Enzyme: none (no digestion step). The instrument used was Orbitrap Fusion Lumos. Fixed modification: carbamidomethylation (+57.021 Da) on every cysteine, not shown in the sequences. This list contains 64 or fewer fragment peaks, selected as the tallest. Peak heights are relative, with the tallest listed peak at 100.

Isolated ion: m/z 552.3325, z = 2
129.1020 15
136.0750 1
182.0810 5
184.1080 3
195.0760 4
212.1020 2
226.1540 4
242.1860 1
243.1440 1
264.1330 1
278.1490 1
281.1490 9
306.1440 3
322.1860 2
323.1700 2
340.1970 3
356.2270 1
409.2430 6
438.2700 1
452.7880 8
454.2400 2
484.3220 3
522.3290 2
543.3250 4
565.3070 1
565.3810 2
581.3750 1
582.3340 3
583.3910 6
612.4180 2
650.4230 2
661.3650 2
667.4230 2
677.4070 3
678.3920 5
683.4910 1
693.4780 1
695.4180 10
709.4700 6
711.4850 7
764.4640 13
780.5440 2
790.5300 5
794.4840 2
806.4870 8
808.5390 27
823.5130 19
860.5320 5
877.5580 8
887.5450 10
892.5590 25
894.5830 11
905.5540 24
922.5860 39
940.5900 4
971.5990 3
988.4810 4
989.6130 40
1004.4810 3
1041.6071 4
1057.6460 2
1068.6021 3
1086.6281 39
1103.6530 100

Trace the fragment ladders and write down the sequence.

The 2+ precursor at m/z 552.3325 corresponds to a neutral mass of 1102.650 Da.

The y ions, taken from the C-terminus, build up from water plus a proton (19.018):
y1 182.0810: +163.0632 = Y
y2 281.1490: +99.0680 = V
y3 409.2430: +128.0940 = K
y4 522.3290: +113.0860 = L/I
y5 650.4230: +128.0940 = K
y6 764.4640: +114.0410 = N
y7 892.5590: +128.0950 = K
y8 989.6130: +97.0540 = P
Whole peptide (MH+) minus the last y ion: 114.04 = N

Starting from a proton (1.007), the b series reads from the N-terminus:
b2 212.1020: +211.0947 = a gap, perhaps N + P
b3 340.1970: +128.0950 = K
b4 454.2400: +114.0430 = N
b5 582.3340: +128.0940 = K
b6 695.4180: +113.0840 = L/I
b7 823.5130: +128.0950 = K
b8 922.5860: +99.0730 = V
Mass difference, last b ion to MH+ minus H2O: 163.06 = Y

Spectrum assigned to NPKNKIKVY (calc. 1102.650 Da). Telling L from I takes more than these masses.

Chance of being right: 99%
Fragment annotation: 1103.6530 -> precursor; 989.6130 -> y8; 922.5860 -> b8; 892.5590 -> y7; 905.5540 -> b8-NH3; 823.5130 -> b7; 764.4640 -> y6; 894.5830 -> a8; 695.4180 -> b6; 281.1490 -> y2; 806.4870 -> b7-NH3; 452.7880 -> b8-H2O 2+; 409.2430 -> y3; 709.4700 -> int. PKNKIK; 678.3920 -> b6-NH3; 182.0810 -> y1; 543.3250 -> precursor-H2O 2+; 195.0760 -> b2-NH3; 226.1540 -> int. PK; 340.1970 -> b3; 677.4070 -> b6-H2O; 184.1080 -> a2; 484.3220 -> int. KNKI; 582.3340 -> b5; 650.4230 -> y5; 323.1700 -> b3-NH3; 212.1020 -> b2; 454.2400 -> b4; 522.3290 -> y4; 667.4230 -> a6; 322.1860 -> b3-H2O; 136.0750 -> Imm-Y; 565.3070 -> b5-NH3; 581.3750 -> int. PKNKI; 243.1440 -> int. KN; 356.2270 -> int. NKI; 438.2700 -> y7-NH3 2+; 242.1860 -> int. KI